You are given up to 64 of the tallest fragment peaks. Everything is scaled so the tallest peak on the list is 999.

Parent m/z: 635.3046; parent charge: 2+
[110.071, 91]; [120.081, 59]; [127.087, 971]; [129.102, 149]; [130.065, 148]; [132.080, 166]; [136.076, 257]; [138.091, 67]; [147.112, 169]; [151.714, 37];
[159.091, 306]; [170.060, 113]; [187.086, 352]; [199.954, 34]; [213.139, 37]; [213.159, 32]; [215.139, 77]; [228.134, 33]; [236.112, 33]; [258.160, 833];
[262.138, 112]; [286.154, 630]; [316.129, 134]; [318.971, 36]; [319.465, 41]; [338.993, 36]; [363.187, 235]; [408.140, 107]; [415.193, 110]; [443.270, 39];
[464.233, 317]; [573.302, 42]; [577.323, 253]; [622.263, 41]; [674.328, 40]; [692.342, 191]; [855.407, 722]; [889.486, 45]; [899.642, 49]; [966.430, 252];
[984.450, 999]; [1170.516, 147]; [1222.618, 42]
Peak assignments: 129.10 is y(1)-18, 136.08 is imm. Y, 147.11 is y(1), 159.09 is imm. W, 215.14 is internal LT, 258.16 is a(2), 262.14 is y(2), 286.15 is b(2), 316.13 is internal WE, 363.19 is y(3), 408.14 is internal EYD, 415.19 is b(3), 464.23 is y(4), 577.32 is y(5), 674.33 is y(6)-18, 692.34 is y(6), 855.41 is y(7), 966.43 is y(8)-18, 984.45 is y(8), 1170.52 is y(9)
Best hit: VWEYDLTTDK
Confidence in the match: 99%
Other candidates: none
Modified residues: none; Molecular formula: C58H84N12O20; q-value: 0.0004; From protein: Alpha-N-arabinofuranosidase (SAMN05444388_11737, A0A1M5VFM2); Taxon: Flavobacterium johnsoniae; Measured neutral mass: 1268.595 Da

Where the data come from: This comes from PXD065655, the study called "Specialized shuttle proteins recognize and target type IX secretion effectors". In terms of species, the sample is from Flavobacterium johnsoniae. Cells cross-linked with DSSO, lysed in DDM, anti-GFP agarose pull-down, short SDS-PAGE stacking, in-gel trypsin digest; nanoLC C18 50 cm, Q Exactive Plus, data-dependent top-10 HCD, label-free quantification. Sample details: strain: CJ1827 (streptomycin-resistant derivative of ATCC 17061); material: cell lysate; medium: Casitone Yeast Extract (CYE); extract: anti-GFP co-immunoprecipitation after DSSO cross-linking. Cleaved with trypsin. Acquisition instrument: Q Exactive Plus. Fragments with a clear isotope pattern were recalculated as singly charged ions.